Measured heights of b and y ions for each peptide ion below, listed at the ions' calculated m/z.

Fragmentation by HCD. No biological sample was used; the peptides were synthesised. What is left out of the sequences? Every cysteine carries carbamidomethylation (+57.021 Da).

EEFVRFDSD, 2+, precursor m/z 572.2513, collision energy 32
134.045 | 61 <y(1)>
221.077 | 54 <y(2)>
259.092 | 39 <b(2)>
336.104 | 3 <y(3)>
406.161 | 7 <b(3)>
639.273 | 90 <y(5)>
661.330 | 7 <b(5)>
738.342 | 57 <y(6)>
885.410 | 100 <y(7)>
923.426 | 13 <b(7)>
1014.453 | 6 <y(8)>

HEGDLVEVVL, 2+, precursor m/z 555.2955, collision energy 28
132.102 | 8 <y(1)>
231.170 | 23 <y(2)>
267.109 | 2 <b(2)>
326.158 | 8 <b(6)^2>
390.680 | 20 <b(7)^2>
439.157 | 2 <b(4)>
440.214 | 10 <b(8)^2>
552.241 | 11 <b(5)>
651.310 | 20 <b(6)>
780.352 | 100 <b(7)>
879.421 | 88 <b(8)>
978.489 | 12 <b(9)>

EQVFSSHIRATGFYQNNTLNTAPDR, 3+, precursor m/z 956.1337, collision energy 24
387.199 | 33 <y(3)>
1115.544 | 33 <y(10)>
1182.078 | 33 <y(21)^2>
1255.612 | 100 <y(22)^2>
1256.638 | 33 <b(11)>
1305.146 | 67 <y(23)^2>

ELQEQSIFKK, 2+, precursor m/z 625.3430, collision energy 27
147.113 | 39 <y(1)>
243.134 | 29 <b(2)>
275.208 | 31 <y(2)>
371.193 | 18 <b(3)>
422.276 | 44 <y(3)>
500.235 | 10 <b(4)>
504.280 | 81 <y(8)^2>
535.360 | 14 <y(4)>
560.822 | 40 <y(9)^2>
622.392 | 51 <y(5)>
628.294 | 4 <b(5)>
715.326 | 6 <b(6)>
750.451 | 53 <y(6)>
828.410 | 4 <b(7)>
879.493 | 100 <y(7)>
975.478 | 7 <b(8)>
1007.552 | 78 <y(8)>
1103.573 | 5 <b(9)>

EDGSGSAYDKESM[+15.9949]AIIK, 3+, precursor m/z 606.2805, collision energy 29
147.113 | 13 <y(1)>
245.077 | 7 <b(2)>
260.197 | 16 <y(2)>
373.281 | 2 <y(3)>
444.318 | 3 <y(4)>
468.265 | 9 <y(8)^2>
525.779 | 13 <y(9)^2>
591.353 | 3 <y(5)>
607.310 | 32 <y(10)^2>
642.829 | 39 <y(11)^2>
678.385 | 11 <y(6)>
686.345 | 37 <y(12)^2>
714.856 | 100 <y(13)^2>
758.372 | 20 <y(14)^2>
786.882 | 47 <y(15)^2>
807.428 | 11 <y(7)>
844.396 | 12 <y(16)^2>
935.523 | 6 <y(8)>
1050.550 | 7 <y(9)>
1213.613 | 2 <y(10)>

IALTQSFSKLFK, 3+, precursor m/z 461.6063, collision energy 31
147.113 | 42 <y(1)>
185.128 | 92 <b(2)>
492.779 | 15 <y(8)^2>
535.360 | 11 <y(4)>
543.303 | 73 <y(9)^2>
599.845 | 73 <y(10)^2>
622.392 | 52 <y(5)>
635.364 | 93 <y(11)^2>
769.461 | 29 <y(6)>
856.493 | 100 <y(7)>
984.551 | 44 <y(8)>
1085.599 | 42 <y(9)>

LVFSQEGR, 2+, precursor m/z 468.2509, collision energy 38
175.119 | 12 <y(1)>
213.160 | 26 <b(2)>
232.140 | 28 <y(2)>
361.183 | 10 <y(3)>
489.242 | 13 <y(4)>
576.274 | 47 <y(5)>
723.342 | 100 <y(6)>
822.410 | 10 <y(7)>

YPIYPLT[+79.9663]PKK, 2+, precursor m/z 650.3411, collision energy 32
147.113 | 16 <y(1)>
261.123 | 70 <b(2)>
275.208 | 7 <y(2)>
372.261 | 53 <y(3)>
374.207 | 72 <b(3)>
537.271 | 31 <b(4)>
553.275 | 6 <y(4)>
568.809 | 45 <y(9)^2>
763.411 | 100 <y(6)>
926.475 | 91 <y(7)>
1039.559 | 50 <y(8)>
1136.612 | 12 <y(9)>